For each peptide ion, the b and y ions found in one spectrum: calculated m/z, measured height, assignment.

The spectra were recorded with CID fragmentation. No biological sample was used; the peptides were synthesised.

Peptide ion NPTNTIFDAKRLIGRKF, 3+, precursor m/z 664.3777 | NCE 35
ion 212.10: 4 (b2)
ion 254.16: 1 (y4++)
ion 294.18: 2 (y2)
ion 313.15: 4 (b3)
ion 367.24: 1 (y6++)
ion 427.19: 2 (b4)
ion 445.29: 5 (y7++)
ion 450.28: 1 (y3)
ion 507.30: 7 (y4)
ion 509.34: 5 (y8++)
ion 528.24: 4 (b5)
ion 544.86: 37 (y9++)
ion 551.78: 4 (b10++)
ion 602.37: 10 (y10++)
ion 620.39: 16 (y5)
ion 629.83: 9 (b11++)
ion 641.33: 6 (b6)
ion 675.90: 19 (y11++)
ion 686.37: 6 (b12++)
ion 732.45: 31 (y12++)
ion 733.47: 16 (y6)
ion 771.43: 2 (b14++)
ion 782.97: 44 (y13++)
ion 788.39: 2 (b7)
ion 839.99: 100 (y14++)
ion 849.48: 6 (b15++)
ion 889.57: 2 (y7)
ion 890.52: 50 (y15++)
ion 903.42: 3 (b8)
ion 913.52: 19 (b16++)
ion 939.04: 5 (y16++)
ion 974.46: 1 (b9)
ion 1017.67: 1 (y8)
ion 1088.71: 1 (y9)
ion 1102.55: 1 (b10)
ion 1258.65: 1 (b11)
ion 1371.74: 1 (b12)

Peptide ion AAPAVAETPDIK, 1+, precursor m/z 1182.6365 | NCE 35
ion 375.22: 1 (y3)
ion 410.24: 7 (b5)
ion 472.28: 49 (y4)
ion 481.28: 8 (b6)
ion 573.32: 40 (y5)
ion 610.32: 14 (b7)
ion 702.37: 18 (y6)
ion 711.37: 47 (b8)
ion 773.40: 31 (y7)
ion 808.42: 2 (b9)
ion 872.47: 17 (y8)
ion 923.45: 16 (b10)
ion 943.51: 2 (y9)
ion 1036.53: 38 (b11)
ion 1040.56: 100 (y10)
ion 1111.60: 2 (y11)

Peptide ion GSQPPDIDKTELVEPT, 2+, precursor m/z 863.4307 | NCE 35
ion 273.12: 1 (b3)
ion 346.16: 10 (y3)
ion 370.17: 1 (b4)
ion 445.23: 1 (y4)
ion 467.22: 1 (b5)
ion 516.27: 2 (y9++)
ion 520.26: 1 (b10++)
ion 558.31: 2 (y5)
ion 572.81: 1 (y10++)
ion 582.25: 1 (b6)
ion 584.78: 1 (b11++)
ion 630.32: 1 (y11++)
ion 641.32: 3 (b12++)
ion 687.36: 3 (y6)
ion 690.85: 12 (b13++)
ion 695.34: 6 (b7)
ion 727.37: 90 (y13++)
ion 755.38: 63 (b14++)
ion 788.40: 1 (y7)
ion 791.40: 3 (y14++)
ion 803.90: 9 (b15++)
ion 810.36: 3 (b8)
ion 834.92: 1 (y15++)
ion 916.50: 2 (y8)
ion 938.46: 2 (b9)
ion 1031.53: 6 (y9)
ion 1039.51: 2 (b10)
ion 1144.61: 2 (y10)
ion 1168.55: 6 (b11)
ion 1259.64: 1 (y11)
ion 1281.63: 13 (b12)
ion 1356.69: 2 (y12)
ion 1380.70: 69 (b13)
ion 1453.74: 8 (y13)
ion 1509.74: 100 (b14)

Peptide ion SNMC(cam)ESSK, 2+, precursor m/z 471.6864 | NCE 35
ion 147.11: 10 (y1)
ion 202.08: 52 (b2)
ion 234.14: 14 (y2)
ion 321.18: 24 (y3)
ion 333.12: 26 (b3)
ion 371.15: 25 (y6++)
ion 428.17: 37 (y7++)
ion 450.22: 56 (y4)
ion 493.15: 4 (b4)
ion 610.25: 67 (y5)
ion 622.20: 11 (b5)
ion 709.23: 8 (b6)
ion 741.29: 100 (y6)
ion 796.26: 10 (b7)
ion 855.33: 3 (y7)

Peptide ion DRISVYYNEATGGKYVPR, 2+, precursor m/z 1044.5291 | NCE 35
ion 371.24: 1 (y3)
ion 385.22: 1 (b3)
ion 472.25: 1 (b4)
ion 474.77: 1 (y9++)
ion 534.30: 1 (y4)
ion 539.29: 1 (y10++)
ion 571.32: 1 (b5)
ion 596.31: 1 (y11++)
ion 606.29: 1 (b10++)
ion 662.40: 1 (y5)
ion 677.84: 1 (y12++)
ion 713.83: 1 (b13++)
ion 719.42: 2 (y6)
ion 734.38: 1 (b6)
ion 759.37: 1 (y13++)
ion 776.44: 2 (y7)
ion 777.88: 1 (b14++)
ion 808.91: 1 (y14++)
ion 852.42: 1 (y15++)
ion 859.41: 2 (b15++)
ion 877.49: 2 (y8)
ion 897.45: 1 (b7)
ion 908.95: 2 (b16++)
ion 908.97: 2 (y16++)
ion 948.53: 11 (y9)
ion 957.47: 2 (b17++)
ion 987.02: 100 (y17++)
ion 1011.49: 2 (b8)
ion 1077.57: 2 (y10)
ion 1140.53: 7 (b9)
ion 1191.61: 4 (y11)
ion 1211.57: 2 (b10)
ion 1312.62: 2 (b11)
ion 1354.68: 4 (y12)
ion 1369.64: 1 (b12)
ion 1426.66: 1 (b13)
ion 1517.74: 5 (y13)
ion 1554.75: 1 (b14)
ion 1616.81: 1 (y14)
ion 1703.84: 3 (y15)
ion 1717.82: 1 (b15)
ion 1816.89: 5 (b16)
ion 1816.92: 5 (y16)
ion 1913.94: 1 (b17)

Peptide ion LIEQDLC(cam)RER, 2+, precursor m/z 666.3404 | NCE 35
ion 227.18: 13 (b2)
ion 304.16: 12 (y2)
ion 356.22: 13 (b3)
ion 367.19: 98 (y5++)
ion 424.71: 12 (y6++)
ion 460.26: 6 (y3)
ion 484.28: 3 (b4)
ion 488.74: 100 (y7++)
ion 553.26: 36 (y8++)
ion 579.28: 3 (b9++)
ion 599.30: 33 (b5)
ion 609.80: 19 (y9++)
ion 712.39: 2 (b6)
ion 733.38: 81 (y5)
ion 848.40: 7 (y6)
ion 872.42: 2 (b7)
ion 976.46: 2 (y7)
ion 1028.52: 15 (b8)
ion 1105.51: 5 (y8)
ion 1157.56: 65 (b9)
ion 1218.59: 1 (y9)

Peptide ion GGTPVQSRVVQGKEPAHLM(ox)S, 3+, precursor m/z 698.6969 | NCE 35
ion 216.10: 1 (b3)
ion 252.12: 1 (y4++)
ion 253.09: 2 (y2)
ion 313.15: 1 (b4)
ion 336.16: 1 (y6++)
ion 366.17: 4 (y3)
ion 392.21: 1 (b8++)
ion 412.22: 1 (b5)
ion 441.74: 1 (b9++)
ion 464.73: 1 (y8++)
ion 493.24: 3 (y9++)
ion 503.23: 3 (y4)
ion 540.28: 2 (b6)
ion 555.31: 2 (b11++)
ion 557.27: 2 (y10++)
ion 583.82: 1 (b12++)
ion 627.31: 100 (b7)
ion 647.86: 4 (b13++)
ion 671.32: 22 (y6)
ion 712.39: 11 (b14++)
ion 734.39: 2 (y13++)
ion 760.91: 1 (b15++)
ion 777.91: 8 (y14++)
ion 783.41: 3 (b8)
ion 796.43: 3 (b16++)
ion 800.36: 8 (y7)
ion 841.94: 14 (y15++)
ion 864.96: 25 (b17++)
ion 882.48: 6 (b9)
ion 891.47: 10 (y16++)
ion 921.50: 25 (b18++)
ion 928.46: 2 (y8)
ion 940.00: 45 (y17++)
ion 981.55: 4 (b10)
ion 985.48: 6 (y9)
ion 990.52: 1 (y18++)
ion 1109.61: 3 (b11)
ion 1113.54: 2 (y10)
ion 1166.63: 1 (b12)
ion 1212.60: 1 (y11)
ion 1294.72: 1 (b13)
ion 1311.67: 1 (y12)
ion 1423.77: 1 (b14)

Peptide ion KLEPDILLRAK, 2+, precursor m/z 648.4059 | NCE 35
ion 242.19: 6 (b2)
ion 357.26: 2 (y6++)
ion 371.23: 26 (b3)
ion 374.25: 4 (y3)
ion 405.24: 1 (b7++)
ion 414.77: 4 (y7++)
ion 461.78: 2 (b8++)
ion 463.30: 20 (y8++)
ion 468.28: 6 (b4)
ion 487.34: 8 (y4)
ion 527.82: 10 (y9++)
ion 539.83: 9 (b9++)
ion 575.35: 7 (b10++)
ion 583.31: 23 (b5)
ion 584.36: 100 (y10++)
ion 600.42: 18 (y5)
ion 696.39: 6 (b6)
ion 713.50: 24 (y6)
ion 809.48: 5 (b7)
ion 828.53: 4 (y7)
ion 922.56: 2 (b8)
ion 925.58: 83 (y8)
ion 1054.63: 32 (y9)
ion 1078.66: 2 (b9)
ion 1149.70: 8 (b10)
ion 1167.71: 14 (y10)

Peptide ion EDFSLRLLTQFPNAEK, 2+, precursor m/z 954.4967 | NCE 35
ion 276.16: 1 (y2)
ion 347.19: 3 (y3)
ion 392.15: 1 (b3)
ion 461.24: 2 (y4)
ion 479.18: 1 (b4)
ion 487.77: 1 (b8++)
ion 524.28: 1 (y9++)
ion 538.29: 1 (b9++)
ion 558.29: 28 (y5)
ion 592.26: 1 (b5)
ion 602.32: 2 (b10++)
ion 658.87: 2 (y11++)
ion 675.86: 1 (b11++)
ion 705.36: 21 (y6)
ion 715.41: 2 (y12++)
ion 724.38: 1 (b12++)
ion 748.36: 6 (b6)
ion 758.93: 6 (y13++)
ion 781.40: 2 (b13++)
ion 816.92: 13 (b14++)
ion 832.46: 100 (y14++)
ion 833.42: 11 (y7)
ion 861.45: 9 (b7)
ion 881.44: 5 (b15++)
ion 889.98: 20 (y15++)
ion 934.46: 19 (y8)
ion 974.53: 20 (b8)
ion 1047.55: 7 (y9)
ion 1075.58: 10 (b9)
ion 1160.63: 6 (y10)
ion 1203.64: 40 (b10)
ion 1316.73: 2 (y11)
ion 1350.71: 69 (b11)
ion 1429.82: 1 (y12)
ion 1447.76: 1 (b12)
ion 1516.85: 1 (y13)
ion 1561.80: 4 (b13)
ion 1632.84: 8 (b14)
ion 1761.88: 10 (b15)
ion 1778.94: 1 (y15)

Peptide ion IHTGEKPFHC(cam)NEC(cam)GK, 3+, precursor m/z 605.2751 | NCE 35
ion 204.13: 1 (y2)
ion 205.11: 1 (b4++)
ion 251.15: 23 (b2)
ion 269.63: 1 (b5++)
ion 304.13: 1 (y5++)
ion 352.20: 2 (b3)
ion 364.16: 3 (y3)
ion 382.21: 1 (b7++)
ion 384.14: 1 (y6++)
ion 409.22: 1 (b4)
ion 452.67: 3 (y7++)
ion 455.74: 1 (b8++)
ion 493.21: 1 (y4)
ion 524.27: 1 (b9++)
ion 526.21: 1 (y8++)
ion 538.26: 2 (b5)
ion 574.73: 6 (y9++)
ion 604.29: 1 (b10++)
ion 607.25: 1 (y5)
ion 638.78: 10 (y10++)
ion 661.31: 1 (b11++)
ion 666.36: 1 (b6)
ion 703.30: 1 (y11++)
ion 725.83: 3 (b12++)
ion 731.81: 27 (y12++)
ion 767.28: 4 (y6)
ion 782.34: 100 (y13++)
ion 805.85: 1 (b13++)
ion 834.36: 3 (b14++)
ion 850.87: 1 (y14++)
ion 904.34: 1 (y7)
ion 910.48: 1 (b8)
ion 1047.54: 1 (b9)
ion 1051.41: 1 (y8)
ion 1148.46: 2 (y9)
ion 1276.56: 1 (y10)
ion 1321.61: 1 (b11)
ion 1405.60: 1 (y11)
ion 1450.65: 1 (b12)

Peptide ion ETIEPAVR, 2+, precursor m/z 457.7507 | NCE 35
ion 175.12: 6 (y1)
ion 221.64: 1 (y4++)
ion 231.10: 2 (b2)
ion 274.19: 2 (y2)
ion 286.16: 1 (y5++)
ion 342.71: 5 (y6++)
ion 344.18: 1 (b3)
ion 345.22: 2 (y3)
ion 393.23: 1 (y7++)
ion 442.28: 100 (y4)
ion 473.22: 3 (b4)
ion 570.28: 1 (b5)
ion 571.32: 14 (y5)
ion 641.31: 1 (b6)
ion 684.40: 5 (y6)
ion 740.38: 1 (b7)
ion 785.45: 1 (y7)

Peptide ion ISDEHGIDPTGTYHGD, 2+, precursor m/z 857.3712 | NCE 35
ion 316.15: 1 (b3)
ion 328.13: 11 (y3)
ion 424.18: 1 (y8++)
ion 434.20: 1 (b8++)
ion 445.19: 2 (b4)
ion 481.70: 1 (y9++)
ion 482.72: 1 (b9++)
ion 491.19: 5 (y4)
ion 533.25: 1 (b10++)
ion 538.24: 1 (y10++)
ion 561.76: 1 (b11++)
ion 582.25: 22 (b5)
ion 592.24: 2 (y5)
ion 612.28: 1 (b12++)
ion 635.28: 11 (y12++)
ion 639.27: 15 (b6)
ion 649.26: 11 (y6)
ion 699.80: 12 (y13++)
ion 750.31: 4 (y7)
ion 752.36: 36 (b7)
ion 757.31: 12 (y14++)
ion 762.34: 40 (b14++)
ion 790.85: 25 (b15++)
ion 800.83: 15 (y15++)
ion 847.36: 88 (y8)
ion 867.38: 100 (b8)
ion 962.39: 35 (y9)
ion 964.44: 2 (b9)
ion 1065.48: 5 (b10)
ion 1075.47: 7 (y10)
ion 1122.51: 4 (b11)
ion 1132.49: 40 (y11)
ion 1223.55: 6 (b12)
ion 1269.55: 8 (y12)
ion 1386.62: 17 (b13)
ion 1398.59: 1 (y13)
ion 1513.62: 1 (y14)
ion 1523.68: 1 (b14)
ion 1600.65: 1 (y15)

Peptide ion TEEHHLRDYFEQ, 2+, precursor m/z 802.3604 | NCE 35
ion 231.10: 1 (b2)
ion 276.12: 2 (y2)
ion 360.14: 1 (b3)
ion 374.17: 1 (b6++)
ion 423.19: 2 (y3)
ion 429.19: 1 (y6++)
ion 452.23: 1 (b7++)
ion 485.74: 1 (y7++)
ion 497.20: 6 (b4)
ion 509.74: 7 (b8++)
ion 554.26: 3 (y8++)
ion 586.25: 5 (y4)
ion 591.27: 11 (b9++)
ion 622.79: 18 (y9++)
ion 634.26: 9 (b5)
ion 664.80: 14 (b10++)
ion 687.32: 13 (y10++)
ion 701.28: 1 (y5)
ion 729.33: 100 (b11++)
ion 747.34: 10 (b6)
ion 751.84: 1 (y11++)
ion 857.38: 19 (y6)
ion 903.44: 7 (b7)
ion 970.46: 22 (y7)
ion 1018.47: 22 (b8)
ion 1107.52: 27 (y8)
ion 1181.53: 11 (b9)
ion 1244.58: 3 (y9)
ion 1328.60: 11 (b10)
ion 1373.62: 1 (y10)
ion 1457.64: 7 (b11)
ion 1502.67: 1 (y11)